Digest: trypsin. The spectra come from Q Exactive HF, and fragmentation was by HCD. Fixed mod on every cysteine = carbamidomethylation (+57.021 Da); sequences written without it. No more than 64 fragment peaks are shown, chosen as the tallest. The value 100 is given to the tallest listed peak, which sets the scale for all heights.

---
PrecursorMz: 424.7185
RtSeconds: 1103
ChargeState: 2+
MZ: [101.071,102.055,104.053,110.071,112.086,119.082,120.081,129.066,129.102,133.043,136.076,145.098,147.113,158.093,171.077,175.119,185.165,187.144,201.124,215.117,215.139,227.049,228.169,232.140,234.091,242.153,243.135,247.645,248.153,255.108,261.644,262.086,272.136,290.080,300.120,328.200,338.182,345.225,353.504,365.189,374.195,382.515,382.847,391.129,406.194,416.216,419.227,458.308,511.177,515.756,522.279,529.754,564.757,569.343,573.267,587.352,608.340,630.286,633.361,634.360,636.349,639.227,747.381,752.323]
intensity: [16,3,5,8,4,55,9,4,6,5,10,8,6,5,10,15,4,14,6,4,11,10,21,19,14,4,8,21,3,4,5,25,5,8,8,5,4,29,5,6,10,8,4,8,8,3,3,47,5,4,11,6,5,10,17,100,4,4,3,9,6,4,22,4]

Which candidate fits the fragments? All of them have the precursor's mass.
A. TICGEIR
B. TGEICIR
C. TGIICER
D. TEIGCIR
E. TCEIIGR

The answer is E. Ion types: b and y; matched: 4 for A, 3 for B, 3 for C, 3 for D and 9 for E.

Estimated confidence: high
Peak assignments:
* 102.055 = Imm-E
* 112.086 = Imm-R-NH3
* 133.043 = Imm-C(cam)
* 158.093 = y(1)-NH3
* 175.119 = y(1)
* 215.117 = y(2)-NH3
* 215.139 = int EI-CO
* 232.140 = y(2)
* 234.091 = a(2)
* 243.135 = int EI
* 262.086 = b(2)
* 290.080 = int CE
* 328.200 = y(3)-NH3
* 345.225 = y(3)
* 365.189 = y(6)-H2O^2+
* 374.195 = y(6)^2+
* 391.129 = b(3)
* 458.308 = y(4)
* 569.343 = y(5)-H2O
* 587.352 = y(5)
* 747.381 = y(6)